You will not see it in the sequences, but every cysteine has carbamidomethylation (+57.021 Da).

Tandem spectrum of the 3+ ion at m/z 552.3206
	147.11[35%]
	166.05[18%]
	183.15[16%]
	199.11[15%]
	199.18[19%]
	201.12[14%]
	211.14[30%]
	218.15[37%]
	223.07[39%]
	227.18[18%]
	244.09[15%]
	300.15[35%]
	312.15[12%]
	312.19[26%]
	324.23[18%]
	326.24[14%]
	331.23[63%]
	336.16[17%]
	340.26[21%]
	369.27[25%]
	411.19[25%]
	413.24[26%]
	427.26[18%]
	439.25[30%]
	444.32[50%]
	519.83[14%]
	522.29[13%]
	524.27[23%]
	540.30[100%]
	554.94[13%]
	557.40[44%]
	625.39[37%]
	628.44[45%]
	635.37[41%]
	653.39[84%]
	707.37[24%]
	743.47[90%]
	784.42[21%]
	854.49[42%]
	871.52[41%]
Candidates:
  TPLIDLMQDALILAK (near certain)
Mods: none
Monoisotopic mass: 1653.9375 Da
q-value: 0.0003
Precursor neutral mass: 1653.940 Da
Identified fragments:
	147.11[35%] y1
	166.05[18%] none
	183.15[16%] internal-PL-28
	199.11[15%] b2
	199.18[19%] internal-LI-28
	201.12[14%] y2-17
	211.14[30%] internal-PL
	218.15[37%] y2
	223.07[39%] none
	227.18[18%] internal-LI
	244.09[15%] internal-QD
	300.15[35%] internal-DAL
	312.15[12%] none
	312.19[26%] b3
	324.23[18%] internal-PLI
	326.24[14%] none
	331.23[63%] y3
	336.16[17%] none
	340.26[21%] internal-LIL
	369.27[25%] none
	411.19[25%] none
	413.24[26%] internal-DALI
	427.26[18%] y8-18(2+)
	439.25[30%] internal-PLID
	444.32[50%] y4
	519.83[14%] none
	522.29[13%] b5-18
	524.27[23%] none
	540.30[100%] b5
	554.94[13%] none
	557.40[44%] y5
	625.39[37%] a6
	628.44[45%] y6
	635.37[41%] b6-18
	653.39[84%] b6
	707.37[24%] none
	743.47[90%] y7
	784.42[21%] b7
	854.49[42%] y8-17
	871.52[41%] y8

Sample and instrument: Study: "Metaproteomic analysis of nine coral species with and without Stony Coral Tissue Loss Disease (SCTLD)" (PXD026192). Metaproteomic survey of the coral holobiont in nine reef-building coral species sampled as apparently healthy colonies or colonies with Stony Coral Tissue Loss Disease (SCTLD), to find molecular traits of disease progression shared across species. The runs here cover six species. The proteins underwent trypsin digestion. The measurements were made on Orbitrap Fusion Lumos.